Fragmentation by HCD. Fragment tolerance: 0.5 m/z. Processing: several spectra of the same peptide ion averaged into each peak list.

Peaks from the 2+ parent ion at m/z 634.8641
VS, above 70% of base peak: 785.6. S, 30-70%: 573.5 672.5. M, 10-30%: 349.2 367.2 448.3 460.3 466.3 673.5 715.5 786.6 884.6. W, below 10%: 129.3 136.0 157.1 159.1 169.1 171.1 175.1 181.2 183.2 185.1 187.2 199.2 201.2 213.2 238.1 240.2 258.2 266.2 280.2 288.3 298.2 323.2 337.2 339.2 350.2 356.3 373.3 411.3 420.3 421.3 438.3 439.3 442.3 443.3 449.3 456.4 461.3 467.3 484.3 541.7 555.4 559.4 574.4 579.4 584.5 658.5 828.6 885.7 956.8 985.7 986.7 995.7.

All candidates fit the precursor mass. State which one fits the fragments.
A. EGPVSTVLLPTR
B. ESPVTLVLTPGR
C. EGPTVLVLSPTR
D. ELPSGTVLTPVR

Final answer: C, EGPTVLVLSPTR.

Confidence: 0.99
Fragment annotation:
175.1	y_1
373.3	y_3
460.3	y_4
573.5	y_5
672.5	y_6
785.6	y_7
884.6	y_8
985.7	y_9
187.2	b_2
484.3	b_5
157.1	y_1-H2O
258.2	y_2-H2O
356.3	y_3-NH3
442.3	y_4-H2O
555.4	y_5-H2O
169.1	b_2-H2O
266.2	b_3-H2O
367.2	b_4-H2O
466.3	b_5-H2O
579.4	b_6-H2O
159.1	a_2
456.4	a_5
461.3	y_4+i
574.4	y_5+i
673.5	y_6+i
786.6	y_7+i
885.7	y_8+i
986.7	y_9+i